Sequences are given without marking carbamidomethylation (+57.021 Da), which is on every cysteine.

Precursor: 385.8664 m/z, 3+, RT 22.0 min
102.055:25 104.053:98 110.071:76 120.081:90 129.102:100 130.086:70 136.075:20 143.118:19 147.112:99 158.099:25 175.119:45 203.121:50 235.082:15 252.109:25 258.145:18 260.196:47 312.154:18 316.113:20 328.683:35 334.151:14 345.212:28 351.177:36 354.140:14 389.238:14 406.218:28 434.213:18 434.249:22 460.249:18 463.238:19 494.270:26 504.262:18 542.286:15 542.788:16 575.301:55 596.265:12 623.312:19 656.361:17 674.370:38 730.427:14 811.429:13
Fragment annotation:
147.112 y1 +K
260.196 y2 +L
389.238 y3 +E
504.262 y4 +D
575.301 y5 +A
674.370 y6 +V
811.429 y7 +H
406.218 y7++
463.238 y8++ +N
129.102 y1-H2O
130.086 y1-NH3
656.361 y6-H2O
328.683 y6-H2O++
203.121 a2
252.109 int. NH
316.113 int. ADE
351.177 int. VNH
102.055 imm(E)
104.053 imm(M)
110.071 imm(H)
Ranked matches:
#1 MVNHVADELK - 0.99
Molecular formula: C49H82N14O16S | Calculated monoisotopic mass: 1154.5754 Da | Mass error: +1.7 ppm | Share of listed intensity explained: 66% | Bonds covered: 8 of 9 | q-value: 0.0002 | Protein: Cytosolic non-specific dipeptidase-like isoform X1 (LOC116307316, A0A6P8J1E9) | Position in protein: 46-55 | Precursor neutral mass: 1154.577 Da

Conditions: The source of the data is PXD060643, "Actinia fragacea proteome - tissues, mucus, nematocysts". Source species: Actinia fragacea. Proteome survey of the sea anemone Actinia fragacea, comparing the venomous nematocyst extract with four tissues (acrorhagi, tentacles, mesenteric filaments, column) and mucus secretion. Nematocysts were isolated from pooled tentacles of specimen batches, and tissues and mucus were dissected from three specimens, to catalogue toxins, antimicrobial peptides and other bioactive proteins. Experimental condition: material: nematocysts; extract: SDT buffer protein extract, trypsin digest. The protease used was trypsin. Instrument: Q Exactive HF.